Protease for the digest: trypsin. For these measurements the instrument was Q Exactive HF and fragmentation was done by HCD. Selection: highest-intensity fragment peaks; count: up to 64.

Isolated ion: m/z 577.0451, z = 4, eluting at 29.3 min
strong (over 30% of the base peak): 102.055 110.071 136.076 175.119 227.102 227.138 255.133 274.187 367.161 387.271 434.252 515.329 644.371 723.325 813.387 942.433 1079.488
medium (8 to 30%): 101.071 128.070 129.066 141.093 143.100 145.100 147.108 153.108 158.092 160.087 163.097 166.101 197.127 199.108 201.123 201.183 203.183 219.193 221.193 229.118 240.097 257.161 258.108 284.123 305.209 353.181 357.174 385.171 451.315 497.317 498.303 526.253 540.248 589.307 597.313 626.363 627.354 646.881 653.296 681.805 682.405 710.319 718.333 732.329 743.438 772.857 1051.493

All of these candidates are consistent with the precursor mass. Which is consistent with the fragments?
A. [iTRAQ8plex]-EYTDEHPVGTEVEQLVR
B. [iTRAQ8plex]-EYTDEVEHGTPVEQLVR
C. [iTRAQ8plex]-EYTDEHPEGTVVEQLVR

[iTRAQ8plex]-EYTDEHPEGTVVEQLVR, labeled C.

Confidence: almost certain, 99%
Matched peaks: {"imm Q": 101.071, "imm E": 102.055, "imm H": 110.071, "imm Y": 136.076, "y1-NH3": 158.092, "y1": 175.119, "internal-PE-CO": 199.108, "internal-TV": 201.123, "internal-PE": 227.102, "internal-VE": 229.118, "internal-EQ-H2O": 240.097, "y2-NH3": 257.161, "internal-EQ": 258.108, "y2": 274.187, "internal-PEG": 284.123, "cleaved tag": 305.209, "internal-VEQ": 357.174, "internal-PEGT": 385.171, "y3": 387.271, "b1": 434.252, "y4-H2O": 497.317, "y4-NH3": 498.303, "y4": 515.329, "b6 2+": 540.248, "b2": 597.313, "y5-H2O": 626.363, "y5": 644.371, "b8 2+": 653.296, "b9 2+": 681.805, "b10-H2O 2+": 723.325, "b10 2+": 732.329, "y6": 743.438, "b11-H2O 2+": 772.857, "b4": 813.387, "b5": 942.433, "a6": 1051.493, "b6": 1079.488}